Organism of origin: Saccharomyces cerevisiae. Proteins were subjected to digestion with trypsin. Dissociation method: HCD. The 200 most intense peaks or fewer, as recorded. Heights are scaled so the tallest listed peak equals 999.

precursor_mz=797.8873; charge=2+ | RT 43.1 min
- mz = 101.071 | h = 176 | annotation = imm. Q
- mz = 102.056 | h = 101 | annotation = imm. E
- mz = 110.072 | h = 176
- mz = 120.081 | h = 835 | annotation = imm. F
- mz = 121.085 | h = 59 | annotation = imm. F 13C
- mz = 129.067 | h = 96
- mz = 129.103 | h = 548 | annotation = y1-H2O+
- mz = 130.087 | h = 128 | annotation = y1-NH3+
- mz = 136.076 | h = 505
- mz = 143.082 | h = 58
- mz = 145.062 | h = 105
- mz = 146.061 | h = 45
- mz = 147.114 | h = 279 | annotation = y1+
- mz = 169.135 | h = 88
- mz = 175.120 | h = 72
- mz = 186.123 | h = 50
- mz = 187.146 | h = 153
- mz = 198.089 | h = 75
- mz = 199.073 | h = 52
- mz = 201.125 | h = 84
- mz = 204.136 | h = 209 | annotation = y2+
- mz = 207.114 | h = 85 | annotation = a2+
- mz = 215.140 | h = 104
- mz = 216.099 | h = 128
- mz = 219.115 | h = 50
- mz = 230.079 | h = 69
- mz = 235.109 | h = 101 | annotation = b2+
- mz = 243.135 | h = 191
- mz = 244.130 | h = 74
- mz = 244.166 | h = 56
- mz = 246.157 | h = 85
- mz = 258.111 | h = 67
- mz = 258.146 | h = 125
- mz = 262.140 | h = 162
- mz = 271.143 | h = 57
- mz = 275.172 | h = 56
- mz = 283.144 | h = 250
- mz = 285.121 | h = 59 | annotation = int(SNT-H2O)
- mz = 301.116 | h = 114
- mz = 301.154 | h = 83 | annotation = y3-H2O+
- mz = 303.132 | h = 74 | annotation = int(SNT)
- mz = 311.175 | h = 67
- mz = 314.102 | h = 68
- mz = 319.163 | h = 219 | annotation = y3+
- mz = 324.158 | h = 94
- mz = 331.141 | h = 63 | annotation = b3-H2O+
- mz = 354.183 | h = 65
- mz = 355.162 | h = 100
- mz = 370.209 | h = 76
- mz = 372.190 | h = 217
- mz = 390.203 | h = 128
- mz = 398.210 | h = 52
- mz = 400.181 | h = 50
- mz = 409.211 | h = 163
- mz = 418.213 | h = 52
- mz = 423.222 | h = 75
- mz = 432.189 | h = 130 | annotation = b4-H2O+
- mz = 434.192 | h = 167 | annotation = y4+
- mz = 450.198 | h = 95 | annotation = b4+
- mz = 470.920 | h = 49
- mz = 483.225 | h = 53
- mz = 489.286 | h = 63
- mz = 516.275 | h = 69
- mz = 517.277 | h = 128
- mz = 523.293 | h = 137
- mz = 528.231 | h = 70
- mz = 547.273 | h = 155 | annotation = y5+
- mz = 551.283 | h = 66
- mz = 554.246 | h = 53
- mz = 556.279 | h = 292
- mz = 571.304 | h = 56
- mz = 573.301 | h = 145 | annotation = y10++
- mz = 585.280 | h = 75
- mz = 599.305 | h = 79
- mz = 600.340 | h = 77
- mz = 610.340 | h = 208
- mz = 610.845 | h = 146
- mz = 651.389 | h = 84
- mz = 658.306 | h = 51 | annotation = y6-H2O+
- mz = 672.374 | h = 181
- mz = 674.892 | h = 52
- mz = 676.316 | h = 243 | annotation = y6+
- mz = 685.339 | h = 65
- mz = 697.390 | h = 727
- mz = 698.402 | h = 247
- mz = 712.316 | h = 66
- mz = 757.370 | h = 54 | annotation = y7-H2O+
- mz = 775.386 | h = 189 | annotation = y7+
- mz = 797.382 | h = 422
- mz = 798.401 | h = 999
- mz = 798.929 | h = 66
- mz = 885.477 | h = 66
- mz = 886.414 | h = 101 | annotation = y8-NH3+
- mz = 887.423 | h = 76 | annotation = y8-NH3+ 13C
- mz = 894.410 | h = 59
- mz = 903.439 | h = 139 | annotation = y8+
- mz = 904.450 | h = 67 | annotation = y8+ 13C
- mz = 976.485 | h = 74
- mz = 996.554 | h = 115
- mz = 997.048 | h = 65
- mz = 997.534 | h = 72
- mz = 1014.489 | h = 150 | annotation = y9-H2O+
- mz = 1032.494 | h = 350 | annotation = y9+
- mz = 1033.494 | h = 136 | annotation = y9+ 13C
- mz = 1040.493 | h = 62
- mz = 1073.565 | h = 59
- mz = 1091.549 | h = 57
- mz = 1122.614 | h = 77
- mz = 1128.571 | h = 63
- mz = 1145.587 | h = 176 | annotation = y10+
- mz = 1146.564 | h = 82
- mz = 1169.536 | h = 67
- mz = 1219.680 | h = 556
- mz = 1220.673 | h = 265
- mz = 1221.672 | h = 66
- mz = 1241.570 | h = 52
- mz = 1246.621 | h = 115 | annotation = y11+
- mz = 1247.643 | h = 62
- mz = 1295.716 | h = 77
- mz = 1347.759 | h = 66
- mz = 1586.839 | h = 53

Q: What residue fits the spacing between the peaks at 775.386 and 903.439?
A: The gap is 128.053, which matches glutamine (Q), residue mass 128.059.

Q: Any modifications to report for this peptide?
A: Affirmative: deamidation on N12.

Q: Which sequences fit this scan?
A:
- FSNTLEQVELDN(deam)GK (99%)

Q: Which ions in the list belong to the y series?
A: y1, y2, y3, y4, y5, y6, y7, y8, y9, y10 and y11.

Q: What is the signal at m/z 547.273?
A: For m/z 547.273, the assignment is y5+: the last 5 residues (LDNGK), charge 1+.

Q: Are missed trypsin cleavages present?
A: Missed cleavages: none.